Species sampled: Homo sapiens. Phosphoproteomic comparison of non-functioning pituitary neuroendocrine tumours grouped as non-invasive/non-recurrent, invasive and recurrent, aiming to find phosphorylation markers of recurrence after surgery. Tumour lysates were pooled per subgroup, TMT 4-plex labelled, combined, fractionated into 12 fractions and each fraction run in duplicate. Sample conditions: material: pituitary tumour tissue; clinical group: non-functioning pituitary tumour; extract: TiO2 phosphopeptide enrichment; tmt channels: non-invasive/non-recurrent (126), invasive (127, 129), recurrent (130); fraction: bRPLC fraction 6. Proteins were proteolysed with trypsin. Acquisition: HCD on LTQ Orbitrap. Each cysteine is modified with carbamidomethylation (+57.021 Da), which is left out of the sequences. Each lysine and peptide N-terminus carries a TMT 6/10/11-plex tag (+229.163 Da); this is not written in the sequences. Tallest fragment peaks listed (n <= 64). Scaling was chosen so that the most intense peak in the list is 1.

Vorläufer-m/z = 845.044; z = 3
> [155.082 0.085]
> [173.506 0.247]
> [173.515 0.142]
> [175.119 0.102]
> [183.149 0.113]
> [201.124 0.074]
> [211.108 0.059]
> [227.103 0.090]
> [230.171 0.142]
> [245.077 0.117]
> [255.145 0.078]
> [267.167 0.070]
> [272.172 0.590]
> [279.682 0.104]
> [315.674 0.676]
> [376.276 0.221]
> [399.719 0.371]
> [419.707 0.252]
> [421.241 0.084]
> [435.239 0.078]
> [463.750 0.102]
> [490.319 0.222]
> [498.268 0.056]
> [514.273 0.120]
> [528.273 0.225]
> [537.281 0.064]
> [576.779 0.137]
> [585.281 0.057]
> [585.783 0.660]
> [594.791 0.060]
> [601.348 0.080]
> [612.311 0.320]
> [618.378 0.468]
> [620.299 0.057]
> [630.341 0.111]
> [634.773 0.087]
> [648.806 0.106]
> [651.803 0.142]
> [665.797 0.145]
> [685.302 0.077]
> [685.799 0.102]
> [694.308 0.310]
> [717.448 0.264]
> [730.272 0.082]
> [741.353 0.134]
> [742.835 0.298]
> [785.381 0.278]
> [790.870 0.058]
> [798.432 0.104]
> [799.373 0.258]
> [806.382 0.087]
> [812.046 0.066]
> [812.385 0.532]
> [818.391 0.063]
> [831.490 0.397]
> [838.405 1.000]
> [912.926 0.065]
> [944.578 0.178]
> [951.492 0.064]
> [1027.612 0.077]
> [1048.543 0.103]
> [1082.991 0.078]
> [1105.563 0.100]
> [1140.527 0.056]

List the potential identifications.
{"REDVS[+79.9663]AGEDCGPLPEGGPEPR": 0.99}

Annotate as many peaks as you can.
838.405 y8+ | 315.674 b3++ | 585.783 b9-H3PO4++ | 272.172 y2+ | 812.385 parent-H3PO4+++ | 399.719 b5-H3PO4++ | 612.311 y6+ | 694.308 b11-H3PO4++ | 742.835 b12-H3PO4++ | 799.373 b13-H3PO4++ | 419.707 y8++ | 528.273 b8-H3PO4++ | 665.797 b10-H3PO4++ | 230.171 whole tag | 741.353 y7+ | 245.077 int(ED) | 630.341 b3+ | 798.432 b5-H3PO4+ | 1048.543 y10+ | 175.119 y1+ | 463.750 b7-H3PO4++ | 1105.563 y11+ | 227.103 int(PE) | 634.773 b9++ | 155.082 int(GP) | 435.239 b6-H3PO4++ | 255.145 y2-NH3+ | 537.281 y5-H2O+ | 951.492 y9+ | 498.268 y4+

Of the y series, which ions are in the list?
y1, y2, y4, y6, y7, y8, y9, y10 and y11.

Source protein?
Pro-opiomelanocortin (POMC, P01189), residues 104 to 124.

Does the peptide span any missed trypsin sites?
Count: 1. Location: after R1.